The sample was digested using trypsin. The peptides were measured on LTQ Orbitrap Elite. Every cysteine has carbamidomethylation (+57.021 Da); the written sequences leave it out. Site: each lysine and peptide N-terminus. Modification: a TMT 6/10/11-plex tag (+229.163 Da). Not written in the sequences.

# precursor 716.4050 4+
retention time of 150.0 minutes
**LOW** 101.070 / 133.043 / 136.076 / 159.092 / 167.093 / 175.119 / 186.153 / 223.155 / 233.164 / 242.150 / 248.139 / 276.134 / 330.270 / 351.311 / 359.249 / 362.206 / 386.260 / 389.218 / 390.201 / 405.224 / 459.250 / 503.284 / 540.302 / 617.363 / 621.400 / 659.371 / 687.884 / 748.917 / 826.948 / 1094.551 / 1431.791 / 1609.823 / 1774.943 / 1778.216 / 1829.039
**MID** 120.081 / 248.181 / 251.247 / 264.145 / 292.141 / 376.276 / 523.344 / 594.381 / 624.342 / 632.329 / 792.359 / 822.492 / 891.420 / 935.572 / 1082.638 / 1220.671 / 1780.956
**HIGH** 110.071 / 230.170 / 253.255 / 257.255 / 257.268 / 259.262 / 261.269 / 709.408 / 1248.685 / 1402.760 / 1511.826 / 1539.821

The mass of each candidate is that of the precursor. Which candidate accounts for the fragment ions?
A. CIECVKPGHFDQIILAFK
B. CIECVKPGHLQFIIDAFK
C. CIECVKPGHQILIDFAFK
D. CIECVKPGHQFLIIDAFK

Candidate B.

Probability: 99%
Assignments: 376.276: y(1), 523.344: y(2), 594.381: y(3), 709.408: y(4), 822.492: y(5), 935.572: y(6), 1082.638: y(7), 390.201: b(1), 503.284: b(2), 632.329: b(3), 792.359: b(4), 891.420: b(5), 1248.685: b(6), 1402.760: b(8), 1539.821: b(9), 826.948: b(10)++, 1780.956: b(11), 359.249: y(1)-NH3, 362.206: a(1), 1511.826: a(9), 242.150: internal LQ, 248.139: internal QF-CO, 276.134: internal QF, 292.141: internal PGH, 389.218: internal LQF, 405.224: internal PGHL, 617.363: internal CVK, 101.070: imm Q, 110.071: imm H, 120.081: imm F, 133.043: imm C(cam), 230.170: intact tag